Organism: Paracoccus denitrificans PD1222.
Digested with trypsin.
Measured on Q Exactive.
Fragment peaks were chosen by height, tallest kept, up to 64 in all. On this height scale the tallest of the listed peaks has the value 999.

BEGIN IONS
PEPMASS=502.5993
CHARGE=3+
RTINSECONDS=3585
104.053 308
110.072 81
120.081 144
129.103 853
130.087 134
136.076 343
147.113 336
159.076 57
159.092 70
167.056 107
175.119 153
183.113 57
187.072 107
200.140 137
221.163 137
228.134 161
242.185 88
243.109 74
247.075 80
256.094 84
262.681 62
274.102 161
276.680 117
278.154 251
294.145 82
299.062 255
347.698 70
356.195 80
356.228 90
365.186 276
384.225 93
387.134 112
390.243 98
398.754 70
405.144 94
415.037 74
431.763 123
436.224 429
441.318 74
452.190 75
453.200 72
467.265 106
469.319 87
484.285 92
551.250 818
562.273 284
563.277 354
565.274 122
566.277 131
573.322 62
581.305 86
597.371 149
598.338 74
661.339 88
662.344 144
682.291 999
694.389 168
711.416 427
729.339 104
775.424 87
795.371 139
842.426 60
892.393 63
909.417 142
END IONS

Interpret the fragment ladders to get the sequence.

Neutral mass 1504.776 Da (precursor m/z 502.5993, 3+).

Reading from the C-terminal end, the y series starts at water plus a proton (19.018):
y1 147.113: +128.095 = K
y2 278.154: +131.041 = M
y3 365.186: +87.032 = S
y4 436.224: +71.038 = A
y5 551.250: +115.026 = D
y6 682.291: +131.041 = M
y7 795.371: +113.080 = L/I
y8 909.417: +114.046 = N
Intact peptide (MH+) less the final y ion: 596.37 = a stretch that the mass alone does not identify

b ions: N-terminus first, starting mass one proton (1.007):
b2 242.185: +241.178 = a gap, perhaps K + L/I
b? 356.228: +114.043 = maybe N, or G + G
b? 469.319: +113.091 = L/I
b? 597.371: +128.052 = Q
b? 711.416: +114.045 = N

Combined: [gap 241.178][gap 114.043]LQNLMDASMK. These steps give only the mass of each gap. Each L may be isoleucine.

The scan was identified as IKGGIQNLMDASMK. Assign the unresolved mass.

IK weighs 241.179, for the gap of 241.178.
GG weighs 114.043, for the gap of 114.043.
Calculated mass 1504.774 Da; observed 1504.776 Da.

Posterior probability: 99%
Fragment matches: 104.053 imm(M), 129.103 y1-H2O, 130.087 y1-NH3, 147.113 y1, 159.076 AS internal, 187.072 DA internal, 200.140 NL-CO internal, 228.134 NL internal, 242.185 b2, 243.109 QN internal, 247.075 MD internal, 256.094 DAS-H2O internal, 274.102 DAS internal, 278.154 y2, 347.698 b7-NH3++, 356.195 IQN internal, 356.228 b4, 365.186 y3, 405.144 MDAS internal, 436.224 y4, 441.318 a5, 469.319 b5, 551.250 y5, 597.371 b6, 682.291 y6, 694.389 b7-NH3, 711.416 b7, 795.371 y7, 892.393 y8-NH3, 909.417 y8
Another precursor seems to contribute: GHEQIYLVGGSWR [z=3] - 175.119 y1, 452.190 b4, 562.273 y5, 565.274 b5, 661.339 y6